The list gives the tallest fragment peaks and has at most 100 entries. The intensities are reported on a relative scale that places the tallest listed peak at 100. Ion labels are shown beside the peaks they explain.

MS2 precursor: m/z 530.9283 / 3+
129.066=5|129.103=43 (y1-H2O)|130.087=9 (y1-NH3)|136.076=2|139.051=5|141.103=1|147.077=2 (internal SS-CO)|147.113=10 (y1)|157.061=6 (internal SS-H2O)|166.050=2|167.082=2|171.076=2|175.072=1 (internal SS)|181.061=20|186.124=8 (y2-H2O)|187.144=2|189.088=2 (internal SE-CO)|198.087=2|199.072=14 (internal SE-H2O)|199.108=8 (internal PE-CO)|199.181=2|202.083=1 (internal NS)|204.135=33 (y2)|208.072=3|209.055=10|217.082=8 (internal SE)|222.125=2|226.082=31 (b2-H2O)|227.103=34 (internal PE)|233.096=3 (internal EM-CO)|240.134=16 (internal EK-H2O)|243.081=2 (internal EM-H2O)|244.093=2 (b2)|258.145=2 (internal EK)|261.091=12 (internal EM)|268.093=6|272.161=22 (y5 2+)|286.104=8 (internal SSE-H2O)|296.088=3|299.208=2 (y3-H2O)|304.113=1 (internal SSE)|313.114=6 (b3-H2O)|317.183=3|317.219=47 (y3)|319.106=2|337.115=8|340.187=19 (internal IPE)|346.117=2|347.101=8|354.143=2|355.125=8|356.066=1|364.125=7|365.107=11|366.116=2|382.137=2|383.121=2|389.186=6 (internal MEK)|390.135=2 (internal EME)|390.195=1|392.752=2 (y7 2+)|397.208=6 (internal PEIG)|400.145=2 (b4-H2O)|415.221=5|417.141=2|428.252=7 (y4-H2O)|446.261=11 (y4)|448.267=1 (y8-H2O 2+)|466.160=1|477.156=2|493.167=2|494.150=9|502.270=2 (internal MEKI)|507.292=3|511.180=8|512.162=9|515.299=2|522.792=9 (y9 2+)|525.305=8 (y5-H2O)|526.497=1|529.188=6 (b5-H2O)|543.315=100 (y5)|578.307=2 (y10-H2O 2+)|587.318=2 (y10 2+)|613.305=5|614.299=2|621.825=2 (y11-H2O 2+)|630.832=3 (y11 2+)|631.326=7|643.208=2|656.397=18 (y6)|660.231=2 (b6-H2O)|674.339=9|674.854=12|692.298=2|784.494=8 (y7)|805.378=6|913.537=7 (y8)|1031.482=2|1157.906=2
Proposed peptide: Q[Deamidated]NSSEMEKIPEIGK (moderate); else QN[Deamidated]SSEMEKIPEIGK (very low)

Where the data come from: Sample from Homo sapiens. Precursors were fragmented using HCD.